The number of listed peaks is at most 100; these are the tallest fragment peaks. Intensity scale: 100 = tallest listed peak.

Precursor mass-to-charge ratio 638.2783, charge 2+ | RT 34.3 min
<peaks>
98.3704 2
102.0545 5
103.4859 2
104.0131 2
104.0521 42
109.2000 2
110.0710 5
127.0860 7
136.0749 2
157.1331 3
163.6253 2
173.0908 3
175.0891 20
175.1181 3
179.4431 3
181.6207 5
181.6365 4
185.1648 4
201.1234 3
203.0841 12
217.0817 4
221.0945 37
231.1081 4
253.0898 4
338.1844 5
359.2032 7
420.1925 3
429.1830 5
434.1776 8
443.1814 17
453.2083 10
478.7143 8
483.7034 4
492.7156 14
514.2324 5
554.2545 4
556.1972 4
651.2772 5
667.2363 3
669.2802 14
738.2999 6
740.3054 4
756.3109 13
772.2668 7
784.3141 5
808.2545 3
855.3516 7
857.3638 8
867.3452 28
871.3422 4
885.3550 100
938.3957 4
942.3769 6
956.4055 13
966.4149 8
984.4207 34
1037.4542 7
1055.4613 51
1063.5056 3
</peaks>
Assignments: y2 +MA = 221.0945, b2 +LS = 201.1234, b3 +H = 338.1844, b4 +D = 453.2083, b5 +T = 554.2545, b6 +D = 669.2802, b7 +S = 756.3109, b8 +E = 885.3550, b8(2+) = 443.1814, b9 +V = 984.4207, b9(2+) = 492.7156, b10 +A = 1055.4613, y2-H2O = 203.0841, b6-H2O = 651.2772, b7-H2O = 738.2999, b8-H2O = 867.3452, b8-H2O(2+) = 434.1776, b9-H2O = 966.4149, b10-H2O = 1037.4542, a8 = 857.3638, int. DT = 217.0817, int. HD = 253.0898, Imm-E = 102.0545, Imm-M = 104.0521, Imm-H = 110.0710
Rank 1: LSHDTDSEVAMA 0.99
Modifications: none; Molecular formula: C51H82N14O22S; Share of listed intensity explained: 73%; Termini: one end was not made by the enzyme; Residues the ladder does not order: L1-S2, M11-A12

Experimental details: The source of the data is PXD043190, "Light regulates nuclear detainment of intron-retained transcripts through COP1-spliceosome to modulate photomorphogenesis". Species sampled: Arabidopsis thaliana. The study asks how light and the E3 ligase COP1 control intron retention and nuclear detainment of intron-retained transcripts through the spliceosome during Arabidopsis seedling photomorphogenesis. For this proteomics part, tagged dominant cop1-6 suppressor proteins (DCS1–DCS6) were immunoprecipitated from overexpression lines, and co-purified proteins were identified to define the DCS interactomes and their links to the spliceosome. The sample: genotype: DCS2 overexpression (YFP tag); treatment: immunoprecipitation bait DCS2 (YFP tag). Enzyme: trypsin. Run on Orbitrap Fusion, fragmented with HCD.